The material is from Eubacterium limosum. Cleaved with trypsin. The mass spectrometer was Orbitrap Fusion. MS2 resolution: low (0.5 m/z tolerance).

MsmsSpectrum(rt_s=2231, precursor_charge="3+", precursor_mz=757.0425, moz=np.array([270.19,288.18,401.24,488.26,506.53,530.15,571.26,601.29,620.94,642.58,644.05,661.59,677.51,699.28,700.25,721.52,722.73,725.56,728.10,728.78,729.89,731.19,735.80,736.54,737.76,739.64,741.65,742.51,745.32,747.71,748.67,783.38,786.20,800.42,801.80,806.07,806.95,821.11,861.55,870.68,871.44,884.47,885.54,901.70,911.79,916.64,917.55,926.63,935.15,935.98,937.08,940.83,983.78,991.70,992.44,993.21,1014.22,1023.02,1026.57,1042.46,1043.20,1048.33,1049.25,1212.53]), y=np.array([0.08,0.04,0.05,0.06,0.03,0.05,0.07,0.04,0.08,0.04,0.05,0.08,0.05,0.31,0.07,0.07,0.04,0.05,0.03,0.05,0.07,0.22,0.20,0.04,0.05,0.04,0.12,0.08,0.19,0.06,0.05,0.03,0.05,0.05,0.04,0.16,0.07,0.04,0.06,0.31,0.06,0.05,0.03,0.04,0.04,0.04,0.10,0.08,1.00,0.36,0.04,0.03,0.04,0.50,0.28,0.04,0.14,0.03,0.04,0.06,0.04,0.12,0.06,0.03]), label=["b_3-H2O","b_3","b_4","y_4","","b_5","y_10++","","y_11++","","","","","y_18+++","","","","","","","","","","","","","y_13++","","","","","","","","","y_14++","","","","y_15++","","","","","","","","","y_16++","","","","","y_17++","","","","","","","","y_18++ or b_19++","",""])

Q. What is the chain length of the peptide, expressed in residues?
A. 20 residues in total.

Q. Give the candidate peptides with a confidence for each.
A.
- SSLIEEQEIVNEMAHALAER	0.99

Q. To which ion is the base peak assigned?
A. The ion y_16++ gives the peak at m/z 935.15; it corresponds to the last 16 residues (EEQEIVNEMAHALAER), charge 2+.

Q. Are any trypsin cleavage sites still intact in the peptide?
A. No.

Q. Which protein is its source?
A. Stage 0 sporulation protein A homolog (cph2_9, A0A6N3FZ00), residues 299 to 318 (not unique: other genes encoding it, 2).

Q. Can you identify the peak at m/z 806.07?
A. The peak at m/z 806.07 belongs to y_14++, i.e. the last 14 residues (QEIVNEMAHALAER), charge 2+.